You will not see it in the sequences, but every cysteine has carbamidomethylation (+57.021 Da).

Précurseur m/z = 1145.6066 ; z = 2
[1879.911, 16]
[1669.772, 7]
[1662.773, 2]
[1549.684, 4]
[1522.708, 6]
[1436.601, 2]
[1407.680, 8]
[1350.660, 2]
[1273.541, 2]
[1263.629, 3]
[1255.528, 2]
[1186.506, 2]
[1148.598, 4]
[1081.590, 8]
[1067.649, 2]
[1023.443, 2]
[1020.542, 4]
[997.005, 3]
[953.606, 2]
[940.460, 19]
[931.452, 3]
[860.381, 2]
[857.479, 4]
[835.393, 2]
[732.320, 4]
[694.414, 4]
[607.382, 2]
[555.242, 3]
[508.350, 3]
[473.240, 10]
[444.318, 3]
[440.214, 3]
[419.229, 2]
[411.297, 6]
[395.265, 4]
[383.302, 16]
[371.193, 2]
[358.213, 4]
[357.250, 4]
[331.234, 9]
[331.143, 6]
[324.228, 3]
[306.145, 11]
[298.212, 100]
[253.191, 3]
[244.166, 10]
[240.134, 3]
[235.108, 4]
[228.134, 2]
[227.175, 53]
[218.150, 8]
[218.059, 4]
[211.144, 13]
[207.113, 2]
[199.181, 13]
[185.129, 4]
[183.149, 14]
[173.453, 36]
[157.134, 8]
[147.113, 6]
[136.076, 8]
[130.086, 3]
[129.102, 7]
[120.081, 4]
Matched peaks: immonium F = 120.081; y1-H2O = 129.102; y1-NH3 = 130.086; immonium Y = 136.076; y1 = 147.113; internal LA-CO = 157.134; internal IP-CO = 183.149; internal LA = 185.129; a2 = 199.181; internal IP = 211.144; y2 = 218.150; b2 = 227.175; b3 = 298.212; internal IPI = 324.228; y3 = 331.234; internal PIF = 358.213; a4 = 383.302; internal LAIP = 395.265; b4 = 411.297; y4 = 444.318; internal PIFD = 473.240; b5 = 508.350; y5 = 607.382; y6 = 694.414; y14^2+ = 835.393; y7 = 857.479; y16-H2O^2+ = 931.452; y16^2+ = 940.460; y17^2+ = 997.005; y8 = 1020.542; y9 = 1148.598; y10 = 1263.629; y11 = 1350.660; y12 = 1407.680; y13 = 1522.708; y14 = 1669.772; y16 = 1879.911
Peptide call: ILAIPIFDGSDQYYSYIIAK
Conf.: 99%
Close rivals: n/a
Calculated monoisotopic mass: 2289.1933 Da
Bonds covered: 18 of 19
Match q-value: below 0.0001
Protein: Periplasmic binding protein (SMUL_3144, A0AA86E0Z6)
Protein positions: 106-125
Organism: Sulfurospirillum multivorans
Neutral mass: 2289.199 Da
Stretches of unproven order: none

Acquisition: Organisms in this study: Sulfurospirillum multivorans and Sulfurospirillum cavolei NBRC 109482. The sample: material: cells; extract: crude extract, short SDS gel cleanup. The digestion used trypsin. How were the spectra acquired? On Orbitrap Fusion, using HCD.